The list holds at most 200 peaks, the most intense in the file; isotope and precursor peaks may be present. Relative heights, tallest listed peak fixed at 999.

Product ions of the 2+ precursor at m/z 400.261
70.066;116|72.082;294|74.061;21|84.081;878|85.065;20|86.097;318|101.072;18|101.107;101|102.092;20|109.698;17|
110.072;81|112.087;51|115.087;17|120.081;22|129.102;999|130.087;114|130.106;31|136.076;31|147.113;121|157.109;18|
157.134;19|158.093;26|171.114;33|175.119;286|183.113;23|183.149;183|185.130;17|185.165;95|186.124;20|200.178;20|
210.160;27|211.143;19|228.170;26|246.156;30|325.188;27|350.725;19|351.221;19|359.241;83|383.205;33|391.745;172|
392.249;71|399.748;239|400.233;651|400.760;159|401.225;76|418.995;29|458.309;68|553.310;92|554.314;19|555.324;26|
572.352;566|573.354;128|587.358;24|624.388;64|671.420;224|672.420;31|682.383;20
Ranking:
  KVNVLAR: 0.99
Monoisotopic mass: 798.5076 Da; Bonds covered: 6 of 6; Precursor neutral mass: 798.507 Da
Annotation: 175.12: y1, 246.16: y2, 359.24: y3, 458.31: y4, 572.35: y5, 671.42: y6, 228.17: b2, 157.11: y1-H2O, 158.09: y1-NH3, 555.32: y5-NH3, 210.16: b2-H2O, 211.14: b2-NH3, 325.19: b3-NH3, 101.11: a1, 200.18: a2, 391.75: precursor-NH3++, 157.13: internal LA-CO, 185.13: internal LA, 72.08: imm V, 84.08: imm K-NH3, 86.10: imm L/I, 112.09: imm R-NH3, 392.25: precursor-NH3++ M+1, 573.35: y5 M+1, 672.42: y6 M+1

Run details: Digestion: trypsin. MS/MS acquired on Q Exactive HF.